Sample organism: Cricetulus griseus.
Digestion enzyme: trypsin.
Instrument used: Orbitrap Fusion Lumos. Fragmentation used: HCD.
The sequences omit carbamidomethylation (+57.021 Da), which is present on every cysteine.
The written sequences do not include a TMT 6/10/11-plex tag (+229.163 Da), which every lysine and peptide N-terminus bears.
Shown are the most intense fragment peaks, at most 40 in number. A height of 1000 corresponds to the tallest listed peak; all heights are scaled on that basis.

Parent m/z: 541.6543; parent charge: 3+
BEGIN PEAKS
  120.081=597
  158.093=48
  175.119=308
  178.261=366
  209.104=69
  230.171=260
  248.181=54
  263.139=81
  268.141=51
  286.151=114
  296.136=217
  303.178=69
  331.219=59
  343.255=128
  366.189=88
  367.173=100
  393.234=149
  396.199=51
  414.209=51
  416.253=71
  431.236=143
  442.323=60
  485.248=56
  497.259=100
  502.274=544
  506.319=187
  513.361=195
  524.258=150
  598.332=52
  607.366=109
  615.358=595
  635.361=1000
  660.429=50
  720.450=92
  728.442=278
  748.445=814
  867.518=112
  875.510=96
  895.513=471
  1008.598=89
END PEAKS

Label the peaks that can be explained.
175.119: y1; 303.178: y2; 431.236: y3; 502.274: y4; 615.358: y5; 728.442: y6; 875.510: y7; 393.234: b1; 506.319: b2; 635.361: b3; 748.445: b4; 895.513: b5; 1008.598: b6; 158.093: y1-17; 286.151: y2-17; 414.209: y3-17; 485.248: y4-17; 598.332: y5-17; 607.366: a3; 720.450: a4; 867.518: a5; 120.081: imm F; 230.171: tag ion

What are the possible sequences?
1) YLELFLLAQQR, 99%

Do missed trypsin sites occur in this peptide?
Missed cleavages: none.

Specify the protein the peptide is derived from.
Myb-binding protein 1A isoform X3 (Mybbp1a, A0A9J7GDD4), residues 213 to 223.

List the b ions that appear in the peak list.
b1, b2, b3, b4, b5 and b6.

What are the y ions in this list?
y1, y2, y3, y4, y5, y6 and y7.